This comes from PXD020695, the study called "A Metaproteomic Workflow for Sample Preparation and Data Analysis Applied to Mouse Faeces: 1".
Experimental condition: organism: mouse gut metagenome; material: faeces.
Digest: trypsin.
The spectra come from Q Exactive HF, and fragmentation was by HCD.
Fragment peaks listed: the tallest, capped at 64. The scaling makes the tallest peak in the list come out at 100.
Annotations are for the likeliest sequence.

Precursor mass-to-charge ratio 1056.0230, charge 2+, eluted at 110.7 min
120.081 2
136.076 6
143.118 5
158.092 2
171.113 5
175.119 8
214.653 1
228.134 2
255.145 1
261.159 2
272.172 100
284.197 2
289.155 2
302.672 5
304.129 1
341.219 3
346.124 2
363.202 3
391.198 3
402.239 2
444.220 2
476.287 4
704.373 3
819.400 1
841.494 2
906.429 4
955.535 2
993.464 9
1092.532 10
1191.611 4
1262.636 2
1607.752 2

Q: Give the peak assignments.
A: [(120.081, "F immonium"), (136.076, "Y immonium"), (143.118, "a2+"), (158.092, "y1-NH3+"), (171.113, "b2+"), (175.119, "y1+"), (255.145, "y2-NH3+"), (261.159, "internal FL"), (272.172, "y2+"), (284.197, "b3+"), (341.219, "b4+"), (346.124, "internal TDE"), (444.220, "y4+"), (704.373, "y6+"), (819.400, "y7+"), (906.429, "y8+"), (993.464, "y9+"), (1092.532, "y10+"), (1191.611, "y11+"), (1262.636, "y12+"), (1607.752, "y15+")]

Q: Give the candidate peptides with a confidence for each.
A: GILGYTDEAVVSSDFLGDPR - 0.99

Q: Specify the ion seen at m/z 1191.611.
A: Ion y11+ is the peak at m/z 1191.611: the last 11 residues (VVSSDFLGDPR), charge 1+.

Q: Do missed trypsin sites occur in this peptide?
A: None were missed.

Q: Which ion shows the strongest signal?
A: For m/z 272.172, the assignment is y2+: the last 2 residues (PR), charge 1+.

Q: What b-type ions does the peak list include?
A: b2, b3 and b4.